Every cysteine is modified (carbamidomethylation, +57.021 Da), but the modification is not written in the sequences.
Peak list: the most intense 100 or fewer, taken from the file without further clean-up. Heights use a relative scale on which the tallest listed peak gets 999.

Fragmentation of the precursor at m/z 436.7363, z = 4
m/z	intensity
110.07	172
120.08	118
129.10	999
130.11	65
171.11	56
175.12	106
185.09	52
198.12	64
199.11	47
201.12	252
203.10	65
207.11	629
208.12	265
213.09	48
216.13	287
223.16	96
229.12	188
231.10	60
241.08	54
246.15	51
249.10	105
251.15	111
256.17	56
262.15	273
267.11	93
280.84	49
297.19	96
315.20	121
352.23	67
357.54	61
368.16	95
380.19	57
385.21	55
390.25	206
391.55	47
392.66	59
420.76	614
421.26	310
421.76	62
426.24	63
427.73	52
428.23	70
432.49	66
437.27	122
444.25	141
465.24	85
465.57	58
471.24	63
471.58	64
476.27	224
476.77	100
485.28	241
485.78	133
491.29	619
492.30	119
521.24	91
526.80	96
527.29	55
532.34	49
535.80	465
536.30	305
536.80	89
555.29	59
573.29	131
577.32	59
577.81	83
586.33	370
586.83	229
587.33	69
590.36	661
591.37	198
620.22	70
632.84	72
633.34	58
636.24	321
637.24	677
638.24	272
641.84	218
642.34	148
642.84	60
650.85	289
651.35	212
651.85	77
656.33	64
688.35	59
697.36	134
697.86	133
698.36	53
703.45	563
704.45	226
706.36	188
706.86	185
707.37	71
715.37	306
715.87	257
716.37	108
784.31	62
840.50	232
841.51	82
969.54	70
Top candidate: SKVEETTEHLVTKSR
Certainty: high, 98%
Lower-ranked matches: nothing close
Modified residues: none
Chemical formula: C73H126N22O27
Precursor mass error: -0.1 ppm
Matched intensity: 70%
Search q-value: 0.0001
Protein: Kinesin-like protein KIF11 (KIF11, P52732)
Location: 1033-1047
Order taken from the database: S1-K2
Explained peaks: H immonium = 110.07 | y1 = 175.12 | int(TT-H2O) = 185.09 | b2-H2O = 198.12 | b2-NH3 = 199.11 | int(VT) = 201.12 | int(TT) = 203.10 | int(ET-H2O) = 213.09 | b2 = 216.13 | int(HL-CO) = 223.16 | int(VE) = 229.12 | int(ET) = 231.10 | y4++ = 246.15 | int(EH-H2O) = 249.10 | int(HL) = 251.15 | y2 = 262.15 | int(EH) = 267.11 | y7+++ = 280.84 | b3-H2O = 297.19 | b3 = 315.20 | y6++ = 352.23 | y9+++ = 357.54 | int(TEH) = 368.16 | int(EHL) = 380.19 | y3 = 390.25 | y7++ = 420.76 | y7++ M+1 = 421.26 | y7++ M+2 = 421.76 | b4-H2O = 426.24 | p-NH3++++ = 432.49 | b4 = 444.25 | y8-H2O++ = 476.27 | y8-H2O++ M+1 = 476.77 | y8++ = 485.28 | y8++ M+1 = 485.78 | y4 = 491.29 | y4 M+1 = 492.30 | b9++ = 521.24 | y9-H2O++ = 526.80 | y9-NH3++ = 527.29 | y9++ = 535.80 | y9++ M+1 = 536.30 | y9++ M+2 = 536.80 | b5 = 573.29 | y10-H2O++ = 577.32 | y10-NH3++ = 577.81 | y10++ = 586.33 | y10++ M+1 = 586.83 | y10++ M+2 = 587.33 | y5 = 590.36 | y5 M+1 = 591.37 | y11-H2O++ = 641.84 | y11-H2O++ M+1 = 642.34 | y11-H2O++ M+2 = 642.84 | y11++ = 650.85 | y11++ M+1 = 651.35 | y11++ M+2 = 651.85 | b6-H2O = 656.33 | y6 = 703.45 | y6 M+1 = 704.45 | y12-H2O++ = 706.36 | y12-H2O++ M+1 = 706.86 | y12-H2O++ M+2 = 707.37 | y12++ = 715.37 | y12++ M+1 = 715.87 | y12++ M+2 = 716.37 | y7 = 840.50 | y7 M+1 = 841.51 | y8 = 969.54

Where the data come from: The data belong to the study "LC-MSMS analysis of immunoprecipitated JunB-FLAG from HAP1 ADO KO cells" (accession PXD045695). Sample from Homo sapiens. The study asks whether N-terminal cysteine proteins are acetylated by NatA or oxidised by the oxygen-sensing enzyme ADO. Here, FLAG-tagged JunB was immunoprecipitated from ADO knockout HAP1 cells treated with control siRNA or siRNA against NAA10 or NAA20, with two biological replicates each. The JunB N-terminal acetylation status was then determined by LC-MS/MS. Conditions of this sample: strain: HAP1; material: cells; genotype: ADO knockout, transfected with JUNB-FLAG plasmid; health: chronic myelogenous leukemia derived cell line; treatment: non-targeting control siRNA; dose: 25 nM siRNA; medium: IMDM; extract: JUNB-FLAG immunoprecipitation (Flag-Trap), Arg-C digest. Tandem mass spectra were obtained on Orbitrap Eclipse by means of HCD fragmentation.